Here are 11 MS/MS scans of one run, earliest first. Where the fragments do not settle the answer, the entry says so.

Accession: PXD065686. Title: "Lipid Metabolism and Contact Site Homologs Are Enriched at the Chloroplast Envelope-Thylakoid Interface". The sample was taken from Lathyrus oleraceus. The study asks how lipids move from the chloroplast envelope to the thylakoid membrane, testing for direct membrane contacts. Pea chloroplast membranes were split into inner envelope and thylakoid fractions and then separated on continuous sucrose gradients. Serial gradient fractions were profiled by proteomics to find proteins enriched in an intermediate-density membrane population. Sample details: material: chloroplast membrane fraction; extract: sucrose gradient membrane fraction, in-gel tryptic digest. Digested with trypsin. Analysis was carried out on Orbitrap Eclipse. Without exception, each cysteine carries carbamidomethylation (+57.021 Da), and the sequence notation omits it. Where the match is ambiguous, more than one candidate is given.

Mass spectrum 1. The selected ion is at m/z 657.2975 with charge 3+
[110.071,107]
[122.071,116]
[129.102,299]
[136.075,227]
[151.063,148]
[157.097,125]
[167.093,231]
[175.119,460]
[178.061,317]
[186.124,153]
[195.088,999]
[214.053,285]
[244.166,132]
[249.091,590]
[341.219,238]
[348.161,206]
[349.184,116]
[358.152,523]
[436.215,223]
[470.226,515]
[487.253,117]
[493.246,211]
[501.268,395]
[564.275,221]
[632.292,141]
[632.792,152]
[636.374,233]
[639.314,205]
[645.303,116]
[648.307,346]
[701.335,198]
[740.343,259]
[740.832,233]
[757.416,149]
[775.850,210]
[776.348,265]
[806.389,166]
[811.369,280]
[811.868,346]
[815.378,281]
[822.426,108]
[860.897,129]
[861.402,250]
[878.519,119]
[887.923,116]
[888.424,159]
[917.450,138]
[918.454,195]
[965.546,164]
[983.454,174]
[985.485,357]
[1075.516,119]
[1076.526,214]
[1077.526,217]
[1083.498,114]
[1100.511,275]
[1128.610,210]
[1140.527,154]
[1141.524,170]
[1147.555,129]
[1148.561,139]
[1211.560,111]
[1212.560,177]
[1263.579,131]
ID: TM[Oxidation]VAASEYDGLNHQSSSR via the M+1 peak
Confidence in the match: 0.99
Alternative assignments: none found
Bond coverage: 12 of 17
What each peak is: [(110.07, "immonium H"), (136.08, "immonium Y"), (175.12, "y1"), (249.09, "b2"), (348.16, "b3"), (349.18, "y3"), (436.22, "y4"), (493.25, "y9^2+"), (564.28, "y5"), (632.29, "y11^2+"), (632.79, "y11^2+ iso1"), (701.34, "y6"), (775.85, "y14^2+"), (776.35, "y14^2+ iso1"), (811.37, "y15^2+"), (811.87, "y15^2+ iso1"), (815.38, "y7"), (860.90, "y16^2+"), (861.40, "y16^2+ iso1"), (985.49, "y9"), (1083.50, "y10-NH3"), (1100.51, "y10"), (1263.58, "y11")]

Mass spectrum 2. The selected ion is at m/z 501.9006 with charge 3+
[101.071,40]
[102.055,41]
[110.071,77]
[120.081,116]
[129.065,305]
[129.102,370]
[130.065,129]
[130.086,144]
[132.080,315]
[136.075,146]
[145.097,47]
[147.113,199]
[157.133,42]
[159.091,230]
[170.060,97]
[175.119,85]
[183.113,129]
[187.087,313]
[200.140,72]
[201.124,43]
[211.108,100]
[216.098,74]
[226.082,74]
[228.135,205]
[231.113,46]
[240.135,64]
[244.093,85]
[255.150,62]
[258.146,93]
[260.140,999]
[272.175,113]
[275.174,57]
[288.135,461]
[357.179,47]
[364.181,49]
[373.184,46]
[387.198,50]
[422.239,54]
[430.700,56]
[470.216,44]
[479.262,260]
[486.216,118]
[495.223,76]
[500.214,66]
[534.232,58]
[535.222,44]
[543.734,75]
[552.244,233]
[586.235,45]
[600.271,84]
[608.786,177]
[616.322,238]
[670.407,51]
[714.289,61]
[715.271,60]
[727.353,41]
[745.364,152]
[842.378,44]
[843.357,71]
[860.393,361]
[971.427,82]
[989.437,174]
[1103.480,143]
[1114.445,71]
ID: TWLNEN[Deamidated]EHGFQK
Confidence in the match: 0.99
Alternative assignments: none found
Bond coverage: 10 of 11
What each peak is: [(101.07, "immonium Q"), (102.06, "immonium E"), (110.07, "immonium H"), (120.08, "immonium F"), (129.10, "y1-H2O"), (130.09, "y1-NH3"), (147.11, "y1"), (159.09, "immonium W"), (200.14, "LN-CO internal"), (216.10, "NE-CO internal"), (226.08, "NE-H2O internal"), (228.14, "LN internal"), (240.14, "y4^2+"), (244.09, "NE internal"), (258.15, "y2-NH3"), (260.14, "a2"), (275.17, "y2"), (288.14, "b2"), (357.18, "LNE internal"), (364.18, "y6-H2O^2+"), (373.18, "y6^2+"), (422.24, "y3"), (430.70, "y7^2+"), (470.22, "HGFQ internal"), (479.26, "y4"), (486.22, "y8-H2O^2+"), (495.22, "y8^2+"), (543.73, "y9-NH3^2+"), (552.24, "y9^2+"), (600.27, "y10-NH3^2+"), (608.79, "y10^2+"), (616.32, "y5"), (727.35, "y6-H2O"), (745.36, "y6"), (842.38, "y7-H2O"), (843.36, "y7-NH3"), (860.39, "y7"), (971.43, "y8-H2O"), (989.44, "y8"), (1103.48, "y9")]

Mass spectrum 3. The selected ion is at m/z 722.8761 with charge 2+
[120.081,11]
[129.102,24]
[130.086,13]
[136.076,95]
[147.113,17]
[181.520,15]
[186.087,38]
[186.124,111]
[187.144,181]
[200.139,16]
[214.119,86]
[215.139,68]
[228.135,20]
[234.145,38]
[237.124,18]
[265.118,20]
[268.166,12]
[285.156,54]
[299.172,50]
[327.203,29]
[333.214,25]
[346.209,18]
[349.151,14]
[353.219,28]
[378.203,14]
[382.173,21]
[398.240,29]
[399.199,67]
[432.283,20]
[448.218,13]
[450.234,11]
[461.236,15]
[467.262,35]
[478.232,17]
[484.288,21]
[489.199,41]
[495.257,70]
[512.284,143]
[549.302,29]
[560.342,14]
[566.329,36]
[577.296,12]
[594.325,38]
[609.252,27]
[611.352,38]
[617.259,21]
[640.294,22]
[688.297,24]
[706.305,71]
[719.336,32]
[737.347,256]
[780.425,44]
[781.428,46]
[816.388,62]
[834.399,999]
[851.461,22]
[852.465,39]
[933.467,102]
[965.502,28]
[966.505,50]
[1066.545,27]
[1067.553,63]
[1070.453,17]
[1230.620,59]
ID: NVANLVPP[Oxidation]YDQAK
Confidence in the match: 0.60
Alternative assignments: none found
What each peak is: [(129.10, "y1-H2O"), (130.09, "y1-NH3"), (136.08, "immonium Y"), (147.11, "y1"), (186.09, "AN internal"), (186.12, "a2"), (200.14, "y2-H2O"), (214.12, "b2"), (228.14, "NL internal"), (285.16, "b3"), (299.17, "ANL internal"), (327.20, "NLV internal"), (346.21, "y3"), (382.17, "b4-NH3"), (398.24, "VANL internal"), (399.20, "b4"), (461.24, "y4"), (484.29, "a5"), (489.20, "PP[Oxidation]YD internal"), (495.26, "b5-NH3"), (512.28, "b5"), (594.33, "b6-NH3"), (611.35, "b6"), (617.26, "PP[Oxidation]YDQ internal"), (688.30, "PP[Oxidation]YDQA internal"), (719.34, "y6-H2O"), (737.35, "y6"), (816.39, "y7-H2O"), (834.40, "y7"), (933.47, "y8"), (966.51, "b9-H2O")]

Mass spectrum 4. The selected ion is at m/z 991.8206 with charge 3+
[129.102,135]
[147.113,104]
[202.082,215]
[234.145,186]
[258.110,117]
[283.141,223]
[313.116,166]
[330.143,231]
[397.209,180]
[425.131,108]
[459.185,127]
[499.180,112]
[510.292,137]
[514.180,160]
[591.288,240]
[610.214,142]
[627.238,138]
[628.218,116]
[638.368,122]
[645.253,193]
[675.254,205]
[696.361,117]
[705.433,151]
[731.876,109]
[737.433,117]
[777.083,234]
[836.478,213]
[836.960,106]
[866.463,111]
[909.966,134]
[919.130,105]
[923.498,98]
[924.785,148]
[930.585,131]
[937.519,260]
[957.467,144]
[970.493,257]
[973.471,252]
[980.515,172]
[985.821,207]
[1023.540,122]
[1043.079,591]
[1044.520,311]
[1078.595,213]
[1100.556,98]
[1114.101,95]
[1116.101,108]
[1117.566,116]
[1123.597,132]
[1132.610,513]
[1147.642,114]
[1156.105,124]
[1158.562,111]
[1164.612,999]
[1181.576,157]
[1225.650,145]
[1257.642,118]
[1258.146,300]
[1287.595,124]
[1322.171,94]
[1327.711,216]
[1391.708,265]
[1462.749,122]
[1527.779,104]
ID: SNQEGEPGQINKVEAPIHSSNVM[Oxidation]LYSK via the M+1 peak
Confidence in the match: 0.99
Alternative assignments: none found
Bond coverage: 17 of 26
What each peak is: [(129.10, "y1-H2O"), (147.11, "y1"), (202.08, "b2"), (234.15, "y2"), (258.11, "QE internal"), (283.14, "PGQ internal"), (313.12, "b3-NH3"), (330.14, "b3"), (397.21, "y3"), (459.19, "b4"), (499.18, "b5-NH3"), (510.29, "y4"), (591.29, "y10^2+"), (627.24, "b6-H2O"), (628.22, "b6-NH3"), (638.37, "PGQINK internal"), (645.25, "b6"), (696.36, "y12^2+"), (731.88, "y13^2+"), (909.97, "y16^2+"), (957.47, "y8"), (980.52, "y9-CH4SO"), (985.82, "parent-NH3^3+"), (1023.54, "y18^2+"), (1044.52, "y9"), (1116.10, "y20^2+"), (1117.57, "y10-CH4SO"), (1132.61, "y21-CH4SO^2+"), (1156.11, "y21-NH3^2+"), (1158.56, "b22^2+"), (1164.61, "y21^2+"), (1181.58, "y10"), (1225.65, "y23-CH4SO^2+"), (1257.64, "y23^2+"), (1258.15, "y23^2+ iso1"), (1322.17, "y24^2+"), (1327.71, "y12-CH4SO"), (1391.71, "y12"), (1462.75, "y13"), (1527.78, "y14-CH4SO")]

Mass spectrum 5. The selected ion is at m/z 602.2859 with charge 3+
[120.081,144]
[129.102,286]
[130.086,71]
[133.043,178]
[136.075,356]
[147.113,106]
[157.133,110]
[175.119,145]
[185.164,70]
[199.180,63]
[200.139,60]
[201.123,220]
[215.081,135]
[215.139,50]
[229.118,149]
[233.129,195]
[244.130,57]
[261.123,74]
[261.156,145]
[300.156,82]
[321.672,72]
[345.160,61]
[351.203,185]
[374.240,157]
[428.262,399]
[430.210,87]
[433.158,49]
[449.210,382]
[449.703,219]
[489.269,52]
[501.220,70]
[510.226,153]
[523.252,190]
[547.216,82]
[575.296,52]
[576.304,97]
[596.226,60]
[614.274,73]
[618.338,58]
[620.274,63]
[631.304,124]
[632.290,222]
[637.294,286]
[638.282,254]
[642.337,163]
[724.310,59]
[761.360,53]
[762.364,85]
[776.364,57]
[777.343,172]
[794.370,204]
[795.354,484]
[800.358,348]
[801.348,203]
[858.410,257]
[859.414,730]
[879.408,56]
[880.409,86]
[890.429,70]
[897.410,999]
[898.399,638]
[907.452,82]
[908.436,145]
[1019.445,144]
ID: AKTN[Deamidated]TDYLPYNGDGFK
Confidence in the match: 0.90
Alternative assignments: none found
Bond coverage: 9 of 15
What each peak is: [(120.08, "immonium F"), (129.10, "y1-H2O"), (130.09, "y1-NH3"), (136.08, "immonium Y"), (147.11, "y1"), (200.14, "b2"), (233.13, "PY-CO internal"), (261.12, "PY internal"), (351.20, "y3"), (433.16, "TN[Deamidated]TD internal"), (449.21, "y8^2+"), (523.25, "y5"), (547.22, "PYNGD internal"), (614.27, "b6-H2O"), (620.27, "y6-NH3"), (632.29, "b6"), (637.29, "y6"), (777.34, "b7-H2O"), (795.35, "b7"), (800.36, "y7"), (879.41, "y8-H2O"), (890.43, "b8-H2O"), (897.41, "y8"), (908.44, "b8")]

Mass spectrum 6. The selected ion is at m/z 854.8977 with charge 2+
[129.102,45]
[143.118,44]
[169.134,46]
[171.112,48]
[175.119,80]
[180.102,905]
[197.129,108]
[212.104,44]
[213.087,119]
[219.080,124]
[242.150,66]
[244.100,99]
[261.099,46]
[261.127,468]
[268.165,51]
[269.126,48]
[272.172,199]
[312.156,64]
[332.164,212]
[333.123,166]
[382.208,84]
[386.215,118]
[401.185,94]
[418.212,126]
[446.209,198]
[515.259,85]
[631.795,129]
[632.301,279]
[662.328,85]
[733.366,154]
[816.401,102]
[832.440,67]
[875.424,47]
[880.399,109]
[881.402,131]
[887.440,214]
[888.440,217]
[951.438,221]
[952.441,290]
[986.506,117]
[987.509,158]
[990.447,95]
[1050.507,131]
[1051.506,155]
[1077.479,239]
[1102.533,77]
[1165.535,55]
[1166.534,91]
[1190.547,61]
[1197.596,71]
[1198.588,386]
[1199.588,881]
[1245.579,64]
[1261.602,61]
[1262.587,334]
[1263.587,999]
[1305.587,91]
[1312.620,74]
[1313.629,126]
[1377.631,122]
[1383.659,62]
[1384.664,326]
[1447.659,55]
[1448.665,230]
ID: unknown

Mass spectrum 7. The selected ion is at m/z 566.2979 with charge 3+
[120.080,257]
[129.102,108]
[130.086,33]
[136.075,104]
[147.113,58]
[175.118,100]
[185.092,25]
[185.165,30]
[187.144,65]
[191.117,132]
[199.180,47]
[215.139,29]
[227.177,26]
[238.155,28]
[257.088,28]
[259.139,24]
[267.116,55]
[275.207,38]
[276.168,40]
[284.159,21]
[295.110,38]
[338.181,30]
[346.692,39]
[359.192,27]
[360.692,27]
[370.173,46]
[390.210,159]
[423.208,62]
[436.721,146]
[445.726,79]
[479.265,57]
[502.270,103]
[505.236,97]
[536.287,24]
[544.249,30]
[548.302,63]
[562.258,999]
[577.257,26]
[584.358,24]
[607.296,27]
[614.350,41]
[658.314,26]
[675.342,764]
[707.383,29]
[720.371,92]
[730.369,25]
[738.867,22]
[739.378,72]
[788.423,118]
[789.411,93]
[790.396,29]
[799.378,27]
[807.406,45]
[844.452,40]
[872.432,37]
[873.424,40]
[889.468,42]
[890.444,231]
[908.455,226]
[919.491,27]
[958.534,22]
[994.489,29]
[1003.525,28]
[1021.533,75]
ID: M[Oxidation]FKPSLSTILGDNTR via the M+1 peak
Confidence in the match: 0.99
Alternative assignments: none found
Bond coverage: 12 of 14
What each peak is: [(120.08, "immonium F"), (175.12, "y1"), (185.09, "PS internal"), (187.14, "TI-CO internal"), (199.18, "IL-CO internal"), (215.14, "TI internal"), (227.18, "IL internal"), (259.14, "y2-NH3"), (267.12, "a2"), (276.17, "y2"), (295.11, "b2"), (338.18, "y6^2+"), (360.69, "b6^2+"), (390.21, "y3"), (423.21, "b3"), (436.72, "y8-NH3^2+"), (445.73, "b8-H2O^2+"), (502.27, "b9-H2O^2+"), (505.24, "y4"), (536.29, "y10-H2O^2+"), (544.25, "y5-H2O"), (562.26, "y5"), (607.30, "b5"), (658.31, "y6-NH3"), (675.34, "y6"), (720.37, "b6"), (788.42, "y7"), (789.41, "b7-H2O"), (807.41, "b7"), (844.45, "b8-CH4SO"), (872.43, "y8-NH3"), (889.47, "y8"), (890.44, "b8-H2O"), (908.46, "b8"), (1003.53, "b9-H2O"), (1021.53, "b9")]

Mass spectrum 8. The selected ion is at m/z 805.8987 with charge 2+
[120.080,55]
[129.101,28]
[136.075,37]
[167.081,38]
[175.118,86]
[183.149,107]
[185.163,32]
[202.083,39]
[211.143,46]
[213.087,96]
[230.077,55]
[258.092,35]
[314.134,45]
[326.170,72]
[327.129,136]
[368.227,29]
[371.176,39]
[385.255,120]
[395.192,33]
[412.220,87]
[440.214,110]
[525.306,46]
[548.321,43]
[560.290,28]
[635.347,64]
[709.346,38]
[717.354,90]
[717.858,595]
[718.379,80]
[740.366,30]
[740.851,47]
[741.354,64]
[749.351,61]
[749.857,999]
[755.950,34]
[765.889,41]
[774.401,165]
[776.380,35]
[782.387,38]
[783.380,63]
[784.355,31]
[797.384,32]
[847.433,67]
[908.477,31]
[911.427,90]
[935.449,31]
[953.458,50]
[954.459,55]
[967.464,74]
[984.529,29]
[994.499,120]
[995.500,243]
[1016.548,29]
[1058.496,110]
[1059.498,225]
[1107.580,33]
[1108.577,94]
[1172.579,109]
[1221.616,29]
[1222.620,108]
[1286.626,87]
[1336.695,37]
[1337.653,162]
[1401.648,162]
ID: LPN[Deamidated]NIFEM[Oxidation]SYPLR
Confidence in the match: 0.50
Alternative assignments: LPNN[Deamidated]IFEM[Oxidation]SYPLR 0.50
What each peak is for the first candidate: [(120.08, "immonium F"), (136.08, "immonium Y"), (175.12, "y1"), (183.15, "a2"), (211.14, "b2"), (326.17, "b3"), (368.23, "y3-NH3"), (385.26, "y3"), (412.22, "a4"), (440.21, "b4"), (548.32, "y4"), (635.35, "y5"), (717.35, "y12-CH4SO^2+"), (749.35, "y12^2+"), (782.39, "y6"), (797.38, "parent-NH3^2+"), (847.43, "y7-CH4SO"), (911.43, "y7"), (994.50, "y8-CH4SO"), (1058.50, "y8"), (1107.58, "y9-CH4SO"), (1221.62, "y10-CH4SO")]

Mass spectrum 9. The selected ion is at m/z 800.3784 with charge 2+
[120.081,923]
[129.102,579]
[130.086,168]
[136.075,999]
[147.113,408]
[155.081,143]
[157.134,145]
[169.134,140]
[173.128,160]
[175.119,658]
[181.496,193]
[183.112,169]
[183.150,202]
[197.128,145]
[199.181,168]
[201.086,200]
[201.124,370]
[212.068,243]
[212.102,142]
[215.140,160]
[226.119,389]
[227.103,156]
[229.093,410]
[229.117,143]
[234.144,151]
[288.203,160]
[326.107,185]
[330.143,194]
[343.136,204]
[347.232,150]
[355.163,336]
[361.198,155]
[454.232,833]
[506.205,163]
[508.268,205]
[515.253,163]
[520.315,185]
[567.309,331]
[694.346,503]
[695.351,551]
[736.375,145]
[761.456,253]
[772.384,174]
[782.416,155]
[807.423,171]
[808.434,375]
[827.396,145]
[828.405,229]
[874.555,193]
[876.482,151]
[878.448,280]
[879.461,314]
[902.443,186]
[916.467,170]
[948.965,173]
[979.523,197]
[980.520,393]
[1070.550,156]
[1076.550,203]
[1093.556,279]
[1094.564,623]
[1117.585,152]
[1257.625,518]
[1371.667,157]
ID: NNNYNTAIWFWR via the M+1 peak
Confidence in the match: 0.98
Alternative assignments: none found
Bond coverage: 9 of 11
What each peak is: [(120.08, "immonium F"), (136.08, "immonium Y"), (175.12, "y1"), (212.07, "b2-NH3"), (229.09, "b2"), (326.11, "b3-NH3"), (343.14, "b3"), (361.20, "y2"), (508.27, "y3"), (694.35, "y4"), (695.35, "y4 iso1"), (807.42, "y5"), (979.52, "y7"), (980.52, "y7 iso1"), (1093.56, "y8"), (1094.56, "y8 iso1")]

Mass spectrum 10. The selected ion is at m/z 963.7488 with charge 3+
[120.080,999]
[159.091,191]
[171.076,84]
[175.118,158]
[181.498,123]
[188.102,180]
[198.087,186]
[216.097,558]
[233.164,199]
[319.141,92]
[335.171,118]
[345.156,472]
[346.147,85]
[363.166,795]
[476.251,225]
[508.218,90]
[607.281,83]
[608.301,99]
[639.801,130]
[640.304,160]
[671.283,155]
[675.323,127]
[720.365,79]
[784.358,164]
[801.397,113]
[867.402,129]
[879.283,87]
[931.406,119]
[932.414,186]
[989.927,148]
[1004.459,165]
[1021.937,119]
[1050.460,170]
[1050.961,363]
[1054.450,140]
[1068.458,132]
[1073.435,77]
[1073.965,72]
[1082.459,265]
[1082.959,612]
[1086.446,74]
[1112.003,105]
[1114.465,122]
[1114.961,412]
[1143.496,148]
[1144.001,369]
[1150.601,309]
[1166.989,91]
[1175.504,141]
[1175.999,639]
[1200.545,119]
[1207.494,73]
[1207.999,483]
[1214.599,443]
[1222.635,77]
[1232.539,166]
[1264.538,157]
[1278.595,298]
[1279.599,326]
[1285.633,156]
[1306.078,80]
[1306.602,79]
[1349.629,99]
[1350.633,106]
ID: NTFIWGEDM[Oxidation]DEWAPIHM[Dioxidation]IYGMER
Confidence in the match: 0.20
Alternative assignments: NTFIWGEDM[Oxidation]DEWAPIHMIYGM[Dioxidation]ER 0.10
What each peak is for the first candidate: [(120.08, "immonium F"), (159.09, "immonium W"), (175.12, "y1"), (188.10, "a2"), (198.09, "b2-H2O"), (216.10, "b2"), (319.14, "y5-H2O^2+"), (335.17, "a3"), (345.16, "b3-H2O"), (363.17, "b3"), (476.25, "b4"), (639.80, "y10^2+"), (640.30, "y10^2+ iso1"), (675.32, "y11^2+"), (931.41, "y7"), (1068.46, "y8"), (1082.46, "y18-CH4SO^2+"), (1082.96, "y18-CH4SO^2+ iso1"), (1114.47, "y18^2+"), (1175.50, "y19-CH4SO^2+"), (1207.49, "y19^2+"), (1278.60, "y10"), (1279.60, "y10 iso1"), (1349.63, "y11"), (1350.63, "y11 iso1")]

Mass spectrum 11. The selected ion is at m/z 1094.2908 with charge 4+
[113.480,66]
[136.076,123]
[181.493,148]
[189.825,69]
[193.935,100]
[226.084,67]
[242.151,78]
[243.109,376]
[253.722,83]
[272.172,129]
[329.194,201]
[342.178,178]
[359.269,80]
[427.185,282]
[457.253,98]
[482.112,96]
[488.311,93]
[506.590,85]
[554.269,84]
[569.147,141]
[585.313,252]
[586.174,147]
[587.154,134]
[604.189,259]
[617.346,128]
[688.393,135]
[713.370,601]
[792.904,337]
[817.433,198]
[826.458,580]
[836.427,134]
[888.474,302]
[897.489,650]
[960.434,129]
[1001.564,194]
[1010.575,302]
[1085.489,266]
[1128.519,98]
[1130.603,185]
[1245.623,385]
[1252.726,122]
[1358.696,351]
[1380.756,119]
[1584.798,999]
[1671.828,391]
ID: NQVQTIVEGSGSTRPSSDYDPAPDVDYLQELLAIQQQGPR via the M+2 peak
Confidence in the match: 0.90
Alternative assignments: none found
Bond coverage: 11 of 39
What each peak is: [(136.08, "immonium Y"), (226.08, "b2-NH3"), (243.11, "b2"), (272.17, "y2"), (329.19, "y3"), (342.18, "b3"), (427.19, "PDVD internal"), (457.25, "y4"), (585.31, "y5"), (713.37, "y6"), (826.46, "y7"), (897.49, "y8"), (1010.58, "y9"), (1380.76, "y12")]